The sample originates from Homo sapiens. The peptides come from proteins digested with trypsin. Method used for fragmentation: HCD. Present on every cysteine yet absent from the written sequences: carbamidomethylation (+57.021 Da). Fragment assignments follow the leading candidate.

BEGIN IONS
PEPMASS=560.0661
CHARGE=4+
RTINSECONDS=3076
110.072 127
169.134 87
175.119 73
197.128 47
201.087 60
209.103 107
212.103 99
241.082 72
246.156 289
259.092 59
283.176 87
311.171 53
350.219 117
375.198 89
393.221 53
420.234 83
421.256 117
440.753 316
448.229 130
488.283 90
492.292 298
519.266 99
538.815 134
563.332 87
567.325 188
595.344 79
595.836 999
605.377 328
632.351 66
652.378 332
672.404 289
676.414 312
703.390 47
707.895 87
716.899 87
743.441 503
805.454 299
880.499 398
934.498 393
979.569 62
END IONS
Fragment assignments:
y1: 175.119
y2: 246.156
y3: 375.198
y4: 488.283
y6: 672.404
y7: 743.441
y8: 880.499
y8²⁺: 440.753
y9: 979.569
y10²⁺: 538.815
y11²⁺: 567.325
y12²⁺: 595.836
y13²⁺: 652.378
y14²⁺: 716.899
b3: 350.219
b4: 421.256
b5: 492.292
b6: 605.377
b7: 676.414
b8: 805.454
b9: 934.498
y14-H2O²⁺: 707.895
internal-PV-CO: 169.134
internal-PV: 197.128
internal-AE: 201.087
internal-HA: 209.103
internal-GGP: 212.103
internal-EE-H2O: 241.082
internal-EE: 259.092
internal-GGPV: 311.171
internal-HAAL: 393.221
immonium H: 110.072
Leading candidate: LVHAALAEELGGPVHALAIQ[Deamidated]AR (confidence 99%)
Modifications: deamidation on Q20
Chemical formula: C100H165N29O29
Calculated mass: 2236.2328 Da
Precursor mass error: +1.1 ppm
Intensity explained: 91%
Cleavages seen: 18 of 21
Taxon: Homo sapiens
Measured neutral mass: 2236.235 Da